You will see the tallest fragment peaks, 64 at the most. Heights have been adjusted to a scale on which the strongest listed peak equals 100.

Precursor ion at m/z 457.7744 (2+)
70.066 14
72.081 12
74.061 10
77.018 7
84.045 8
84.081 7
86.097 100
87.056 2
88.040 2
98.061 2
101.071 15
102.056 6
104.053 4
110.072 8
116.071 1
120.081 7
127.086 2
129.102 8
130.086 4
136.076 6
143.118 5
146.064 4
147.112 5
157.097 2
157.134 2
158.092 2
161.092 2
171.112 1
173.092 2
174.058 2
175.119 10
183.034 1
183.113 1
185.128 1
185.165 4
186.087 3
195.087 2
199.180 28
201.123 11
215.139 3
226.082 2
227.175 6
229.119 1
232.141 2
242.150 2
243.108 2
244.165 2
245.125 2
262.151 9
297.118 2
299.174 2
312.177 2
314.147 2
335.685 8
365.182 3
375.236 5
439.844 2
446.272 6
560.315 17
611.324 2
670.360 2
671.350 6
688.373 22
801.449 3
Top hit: LLQNAISR (secure)
Modified residues: none; Chemical formula: C39H71N13O12; Error: -0.3 ppm; Cleavages seen: 7 of 7; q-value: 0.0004
Ion assignments: 84.045 -> imm Q-NH3, 86.097 -> imm L/I, 87.056 -> imm N, 101.071 -> imm Q, 157.134 -> internal AI-CO, 158.092 -> y1-NH3, 175.119 -> y1, 183.113 -> internal IS-H2O, 185.128 -> internal AI, 186.087 -> internal NA, 199.180 -> a2, 201.123 -> internal IS, 227.175 -> b2, 242.150 -> internal LQ, 243.108 -> internal QN, 245.125 -> y2-NH3, 262.151 -> y2, 299.174 -> internal NAI, 314.147 -> internal QNA, 335.685 -> y6-H2O(2+), 375.236 -> y3, 446.272 -> y4, 560.315 -> y5, 670.360 -> y6-H2O, 671.350 -> y6-NH3, 688.373 -> y6, 801.449 -> y7

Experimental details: Organism of origin: Glycine max. Experimental condition: material: leaf; setting: growth chamber, vermiculite; time: 28 days after planting. Proteolytic enzyme: trypsin. Tandem mass spectra were obtained on Q Exactive HF.